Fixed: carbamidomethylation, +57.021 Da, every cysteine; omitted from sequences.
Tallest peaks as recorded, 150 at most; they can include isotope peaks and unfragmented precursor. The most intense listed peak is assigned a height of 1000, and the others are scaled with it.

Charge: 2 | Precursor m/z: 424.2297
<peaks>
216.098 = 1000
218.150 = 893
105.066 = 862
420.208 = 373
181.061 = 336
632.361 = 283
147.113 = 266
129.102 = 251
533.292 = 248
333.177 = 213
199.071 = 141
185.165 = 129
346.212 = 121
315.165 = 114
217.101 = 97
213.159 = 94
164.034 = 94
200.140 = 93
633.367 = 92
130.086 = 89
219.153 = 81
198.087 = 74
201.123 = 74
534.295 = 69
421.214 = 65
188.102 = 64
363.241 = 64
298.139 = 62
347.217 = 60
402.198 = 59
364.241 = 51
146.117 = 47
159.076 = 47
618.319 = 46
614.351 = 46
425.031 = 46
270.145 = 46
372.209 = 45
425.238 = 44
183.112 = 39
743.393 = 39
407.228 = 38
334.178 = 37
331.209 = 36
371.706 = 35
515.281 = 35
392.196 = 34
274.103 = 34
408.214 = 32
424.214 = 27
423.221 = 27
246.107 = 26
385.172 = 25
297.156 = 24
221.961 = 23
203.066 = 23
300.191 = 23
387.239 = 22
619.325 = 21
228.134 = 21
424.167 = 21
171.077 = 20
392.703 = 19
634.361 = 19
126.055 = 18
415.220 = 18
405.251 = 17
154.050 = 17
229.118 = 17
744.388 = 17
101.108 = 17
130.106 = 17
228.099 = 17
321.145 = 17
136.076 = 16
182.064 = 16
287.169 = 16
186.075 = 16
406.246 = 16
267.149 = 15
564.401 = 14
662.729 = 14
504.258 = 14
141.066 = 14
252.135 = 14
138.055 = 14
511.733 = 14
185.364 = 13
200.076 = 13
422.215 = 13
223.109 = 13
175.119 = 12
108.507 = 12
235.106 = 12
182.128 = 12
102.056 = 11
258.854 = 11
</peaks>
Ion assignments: 216.098 b2, 218.150 y2, 420.208 y4, 632.361 y6, 147.113 y1, 129.102 y1-H2O, 533.292 y5, 333.177 y3, 199.071 b2-NH3, 185.165 internal VI-CO, 315.165 b3, 217.101 b2 isotope, 213.159 internal VI, 200.140 y2-H2O, 633.367 y6 isotope, 130.086 y1-NH3, 219.153 y2 isotope, 198.087 b2-H2O, 201.123 y2-NH3, 534.295 y5 isotope, 421.214 y4 isotope, 188.102 a2, 298.139 b3-NH3, 402.198 y4-H2O, 614.351 y6-H2O, 743.393 y7-NH3, 334.178 y3 isotope, 371.706 y7-H2O(2+), 515.281 b5, 274.103 internal SN[Deamidated]A, 297.156 b3-H2O, 203.066 internal SN[Deamidated], 300.191 internal VIS, 228.134 internal QV, 415.220 precursor-H2O(2+), 101.108 Imm-K, 130.106 y1-H2O isotope, 287.169 a3, 267.149 y5(2+), 200.076 b2-NH3 isotope, 422.215 y4 2nd isotope
Call: SQVISN[Deamidated]AK
Assignment confidence: 99%
Molecular formula: C35H62N10O14
Calculated mass: 846.4447 Da
Measured neutral mass: 846.445 Da
Residues whose order the peaks leave open: S1-Q2

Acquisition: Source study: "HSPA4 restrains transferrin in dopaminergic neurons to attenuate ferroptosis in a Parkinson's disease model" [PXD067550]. The study examines how the chaperone HSPA4 protects dopaminergic neurons from ferroptosis in Parkinson's disease models. A pull-down of HSPA4 followed by LC-MS/MS was used to identify its interaction partners, which include transferrin. The sample: extract: pull-down proteins. Enzymatic digestion was performed using trypsin. For these measurements the instrument was Q Exactive and fragmentation was done by HCD.